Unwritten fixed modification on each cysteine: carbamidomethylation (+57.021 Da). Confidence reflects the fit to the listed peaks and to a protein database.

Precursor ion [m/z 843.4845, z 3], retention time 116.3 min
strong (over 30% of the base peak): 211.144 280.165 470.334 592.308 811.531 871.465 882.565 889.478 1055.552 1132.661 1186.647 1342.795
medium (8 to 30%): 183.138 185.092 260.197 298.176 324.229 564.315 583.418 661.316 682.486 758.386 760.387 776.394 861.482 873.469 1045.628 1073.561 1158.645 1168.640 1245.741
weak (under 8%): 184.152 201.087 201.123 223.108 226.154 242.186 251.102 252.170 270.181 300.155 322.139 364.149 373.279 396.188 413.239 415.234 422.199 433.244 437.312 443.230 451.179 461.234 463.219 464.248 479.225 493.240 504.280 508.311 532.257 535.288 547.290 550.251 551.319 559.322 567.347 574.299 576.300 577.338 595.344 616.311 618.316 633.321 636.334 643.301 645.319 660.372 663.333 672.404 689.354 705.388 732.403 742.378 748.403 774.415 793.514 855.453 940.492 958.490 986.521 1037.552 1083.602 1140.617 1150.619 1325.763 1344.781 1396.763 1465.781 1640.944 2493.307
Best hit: GPVD[Dehydrated]GAIPSIPSIPISYAEVLPILK - 0.75; PGVD[Dehydrated]GAIPSIPSIPISYAEVLPILK - 0.05
The peaks leave doubt about the order of one residue pair.
Measured neutral mass: 2527.432 Da
Peak annotations, taking the likeliest candidate:
470.33  y4
889.48  b10
1342.80  y12
1132.66  y10
1186.65  b13
592.31  b7
882.57  y8
1055.55  b12-H2O
871.47  b10-H2O
211.14  int IP
280.17  int IPS-H2O
811.53  y7
583.42  y5
1045.63  y9
1168.64  b13-H2O
298.18  int IPS
1073.56  b12
776.39  b9
564.32  a7
682.49  y6
861.48  a10
260.20  y2
661.32  int PISYAE
758.39  b9-H2O
1245.74  y11
324.23  int IPI
1158.65  a13
185.09  int PS
479.23  b6
574.30  b7-H2O
223.11  int SY-CO
595.34  int PSIPSI
535.29  int PVD[Dehydrated]GAI
242.19  y2-H2O
322.14  int SYA
748.40  a9
251.10  int SY
201.09  int AE
201.12  int SI
451.18  int SYAE
413.24  int AEVL
300.16  int AEV
986.52  b11
463.22  int YAEV
1325.76  y12-NH3
508.31  int PSIPI
373.28  y3
437.31  int LPIL
226.15  a3
793.51  y7-H2O
364.15  int YAE

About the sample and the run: Sample: Sordaria macrospora. Experimental condition: strain: R19027 (wild type); genotype: wild type; genome: PRJNA391581; material: mycelium; time: 7 days; medium: BMM liquid medium; method: trypsin digestion, pH 8. Proteolysis: trypsin.